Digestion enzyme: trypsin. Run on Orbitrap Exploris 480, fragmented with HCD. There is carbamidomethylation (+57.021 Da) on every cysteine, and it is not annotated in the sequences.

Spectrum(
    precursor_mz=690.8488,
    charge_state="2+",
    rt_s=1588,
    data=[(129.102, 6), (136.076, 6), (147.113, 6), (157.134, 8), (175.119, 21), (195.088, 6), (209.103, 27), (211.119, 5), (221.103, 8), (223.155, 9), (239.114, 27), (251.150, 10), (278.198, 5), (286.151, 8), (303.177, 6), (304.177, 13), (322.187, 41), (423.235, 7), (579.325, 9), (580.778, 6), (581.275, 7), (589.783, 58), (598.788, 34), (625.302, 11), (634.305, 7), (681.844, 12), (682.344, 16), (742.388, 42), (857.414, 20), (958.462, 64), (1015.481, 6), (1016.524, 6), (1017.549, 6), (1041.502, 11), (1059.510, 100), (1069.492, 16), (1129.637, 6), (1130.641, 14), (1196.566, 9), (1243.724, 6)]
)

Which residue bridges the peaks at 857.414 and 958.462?
A difference of 101.048 is observed; it matches threonine (T), residue mass 101.048.

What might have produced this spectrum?
* LAHTTDYYIQR (prob. 99%)

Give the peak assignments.
mz,ion
175.119,y1+
303.177,y2+
579.325,y4+
742.388,y5+
857.414,y6+
958.462,y7+
1059.510,y8+
1196.566,y9+
598.788,y9++
634.305,y10++
322.187,b3+
423.235,b4+
286.151,y2-NH3+
1041.502,y8-H2O+
589.783,y9-H2O++
625.302,y10-H2O++
304.177,b3-H2O+
157.134,a2+
681.844,p-H2O++
209.103,internal AH
211.119,internal HT-CO
221.103,internal HT-H2O
239.114,internal HT
136.076,immonium Y
682.344,p-H2O++ iso1